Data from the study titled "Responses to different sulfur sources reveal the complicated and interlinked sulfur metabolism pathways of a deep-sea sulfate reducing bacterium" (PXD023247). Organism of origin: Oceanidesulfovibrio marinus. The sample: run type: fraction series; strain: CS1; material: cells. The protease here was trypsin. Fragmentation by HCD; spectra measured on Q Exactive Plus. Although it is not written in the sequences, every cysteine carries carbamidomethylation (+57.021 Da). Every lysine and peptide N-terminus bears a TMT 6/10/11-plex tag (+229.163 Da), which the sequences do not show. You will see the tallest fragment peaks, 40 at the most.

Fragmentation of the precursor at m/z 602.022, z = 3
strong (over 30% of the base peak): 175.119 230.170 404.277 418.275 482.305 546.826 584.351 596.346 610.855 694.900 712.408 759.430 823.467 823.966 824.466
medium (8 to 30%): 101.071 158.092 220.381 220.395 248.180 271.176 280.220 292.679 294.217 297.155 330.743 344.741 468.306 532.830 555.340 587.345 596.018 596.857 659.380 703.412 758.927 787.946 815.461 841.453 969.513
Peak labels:
175.119: y1
584.351: y5
292.679: y5(2+)
712.408: y6
841.453: y7
969.513: y8
294.217: b1(2+)
344.741: b2(2+)
418.275: b3(2+)
482.305: b4(2+)
546.826: b5(2+)
610.855: b6(2+)
659.380: b7(2+)
694.900: b8(2+)
758.927: b9(2+)
158.092: y1-17
271.176: y2-17
596.018: precursor-18(3+)
596.346: precursor-17(3+)
297.155: internal QPA
101.071: imm(Q)
230.170: intact tag
759.430: b9(2+) M+1
Possible identities: {"KTFQEQPAQLR": "99%"}
Theoretical neutral mass: 1803.0409 Da
Matched intensity: 65%
Bond coverage: 10 of 10
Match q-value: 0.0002
Protein's organism: Oceanidesulfovibrio marinus
Neutral mass: 1803.044 Da